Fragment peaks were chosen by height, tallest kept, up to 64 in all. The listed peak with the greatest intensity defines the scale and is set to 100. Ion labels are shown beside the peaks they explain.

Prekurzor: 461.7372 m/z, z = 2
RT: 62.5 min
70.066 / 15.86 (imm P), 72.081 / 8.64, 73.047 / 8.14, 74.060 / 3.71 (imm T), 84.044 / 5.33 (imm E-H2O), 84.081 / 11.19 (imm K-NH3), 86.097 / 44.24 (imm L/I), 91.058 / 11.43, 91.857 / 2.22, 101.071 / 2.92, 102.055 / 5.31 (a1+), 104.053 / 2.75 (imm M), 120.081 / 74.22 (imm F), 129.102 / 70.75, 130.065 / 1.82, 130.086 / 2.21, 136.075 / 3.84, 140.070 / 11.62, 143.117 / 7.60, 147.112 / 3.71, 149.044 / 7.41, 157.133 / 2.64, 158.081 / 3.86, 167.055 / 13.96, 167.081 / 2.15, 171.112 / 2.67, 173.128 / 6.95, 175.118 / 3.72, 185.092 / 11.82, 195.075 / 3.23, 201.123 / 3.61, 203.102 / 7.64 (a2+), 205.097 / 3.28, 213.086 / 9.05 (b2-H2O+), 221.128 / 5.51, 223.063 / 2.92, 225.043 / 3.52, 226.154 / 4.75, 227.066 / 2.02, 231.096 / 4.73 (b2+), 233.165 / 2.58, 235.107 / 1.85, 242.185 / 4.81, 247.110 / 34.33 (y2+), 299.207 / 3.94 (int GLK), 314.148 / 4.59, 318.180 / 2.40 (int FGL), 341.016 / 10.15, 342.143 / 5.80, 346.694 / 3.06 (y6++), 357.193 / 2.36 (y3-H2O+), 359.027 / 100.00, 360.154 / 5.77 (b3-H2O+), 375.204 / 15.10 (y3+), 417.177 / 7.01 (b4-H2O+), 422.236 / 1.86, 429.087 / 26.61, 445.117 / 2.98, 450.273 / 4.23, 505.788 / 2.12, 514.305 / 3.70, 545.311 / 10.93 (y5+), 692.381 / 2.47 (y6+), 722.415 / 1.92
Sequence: ETFGLKPM 95%
Error: -3.4 ppm
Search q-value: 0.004
Species: Saccharomyces cerevisiae
Neutral mass: 921.460 Da
Order taken from the database: E1-T2, G4-L5, P7-M8

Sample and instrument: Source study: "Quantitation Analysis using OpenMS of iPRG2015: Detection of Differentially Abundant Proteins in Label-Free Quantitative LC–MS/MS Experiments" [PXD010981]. Material from Saccharomyces cerevisiae was analysed. Experimental condition: strain: S288c (ATCC 204508); material: tryptic digest of whole cells with spiked-in protein digests; spike-in mixture: sample 1. Digested with trypsin. Spectra from Q Exactive, fragmentation method HCD.